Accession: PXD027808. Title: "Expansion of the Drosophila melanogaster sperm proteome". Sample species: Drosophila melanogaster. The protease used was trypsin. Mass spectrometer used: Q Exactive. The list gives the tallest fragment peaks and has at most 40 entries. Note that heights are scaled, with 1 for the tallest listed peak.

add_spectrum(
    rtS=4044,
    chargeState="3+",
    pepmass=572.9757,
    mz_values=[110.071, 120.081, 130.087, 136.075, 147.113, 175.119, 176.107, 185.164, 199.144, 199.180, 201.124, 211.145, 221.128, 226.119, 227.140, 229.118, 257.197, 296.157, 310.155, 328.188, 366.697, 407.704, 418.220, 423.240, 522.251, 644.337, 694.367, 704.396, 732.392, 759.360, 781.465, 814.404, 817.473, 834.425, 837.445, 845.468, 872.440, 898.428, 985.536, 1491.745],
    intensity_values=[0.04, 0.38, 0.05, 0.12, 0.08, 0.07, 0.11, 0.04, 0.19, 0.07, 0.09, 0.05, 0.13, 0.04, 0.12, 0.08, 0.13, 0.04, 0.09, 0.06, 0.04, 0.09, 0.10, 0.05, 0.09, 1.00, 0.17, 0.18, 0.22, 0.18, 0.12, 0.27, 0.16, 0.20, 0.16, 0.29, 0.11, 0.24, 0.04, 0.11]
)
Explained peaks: 147.113 is y1, 644.337 is y6, 759.360 is y7, 872.440 is y8, 985.536 is y9, 522.251 is b4, 310.155 is b5²⁺, 732.392 is b6, 366.697 is b6²⁺, 845.468 is b7, 423.240 is b7²⁺, 130.087 is y1-NH3, 704.396 is a6, 817.473 is a7, 201.124 is int ID-CO, 211.145 is int PL, 226.119 is int PQ, 229.118 is int ID, 120.081 is imm F
Peptide matches:
1) AM[+15.9949]RFPLLIDPQSQGK (99%)
PTMs: oxidation on M2 | Formula: C76H125N21O22S | Calculated monoisotopic mass: 1715.9029 Da | Precursor mass error: +1.4 ppm | Matched intensity: 56% | Bond coverage: 7 of 14 | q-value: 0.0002 | Protein match: Male fertility factor kl3 (kl-3, A8Y5B7) | Protein's organism: Drosophila melanogaster